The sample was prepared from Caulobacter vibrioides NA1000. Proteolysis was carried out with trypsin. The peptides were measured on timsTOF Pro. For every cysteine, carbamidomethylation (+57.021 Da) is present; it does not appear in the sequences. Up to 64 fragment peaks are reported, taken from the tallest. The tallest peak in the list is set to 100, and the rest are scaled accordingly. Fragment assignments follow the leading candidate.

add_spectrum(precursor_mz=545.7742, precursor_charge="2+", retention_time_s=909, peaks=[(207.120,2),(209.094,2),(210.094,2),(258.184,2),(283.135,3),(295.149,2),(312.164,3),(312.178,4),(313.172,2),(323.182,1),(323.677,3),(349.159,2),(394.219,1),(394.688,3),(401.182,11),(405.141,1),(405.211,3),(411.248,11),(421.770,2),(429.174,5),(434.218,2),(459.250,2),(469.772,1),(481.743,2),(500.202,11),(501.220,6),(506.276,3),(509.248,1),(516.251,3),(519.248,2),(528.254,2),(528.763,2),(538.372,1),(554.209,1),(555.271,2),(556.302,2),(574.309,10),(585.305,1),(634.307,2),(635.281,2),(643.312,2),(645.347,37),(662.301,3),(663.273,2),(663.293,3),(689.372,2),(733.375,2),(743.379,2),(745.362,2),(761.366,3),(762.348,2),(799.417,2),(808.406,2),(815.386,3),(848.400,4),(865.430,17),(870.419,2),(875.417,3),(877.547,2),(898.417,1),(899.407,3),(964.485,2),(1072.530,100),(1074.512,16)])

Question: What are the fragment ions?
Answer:
* 312.178 = y2 +HR
* 411.248 = y3 +V
* 574.309 = y4 +Y
* 645.347 = y5 +A
* 323.182 = y5^2
* 808.406 = y6 +Y
* 865.430 = y7 +G
* 481.743 = y8^2 +P
* 283.135 = b3 +QPG
* 295.149 = y2-17
* 394.219 = y3-17
* 556.302 = y4-18
* 848.400 = y7-17
* 209.094 = b2-17
* 429.174 = b4-17
* 662.301 = b6-18
* 663.273 = b6-17
* 761.366 = b7-18
* 762.348 = b7-17
* 898.417 = b8-18
* 899.407 = b8-17

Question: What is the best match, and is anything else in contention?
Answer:
1) QPGYAYVHR [near certain, 99%]

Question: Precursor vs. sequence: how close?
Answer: The calculated m/z comes out at 545.7751, for an error of -1.6 ppm.

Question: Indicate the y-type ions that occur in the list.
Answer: y2, y3, y4, y5, y6, y7 and y8.

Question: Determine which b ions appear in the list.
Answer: b3.

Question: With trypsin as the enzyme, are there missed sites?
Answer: Missed cleavages: none.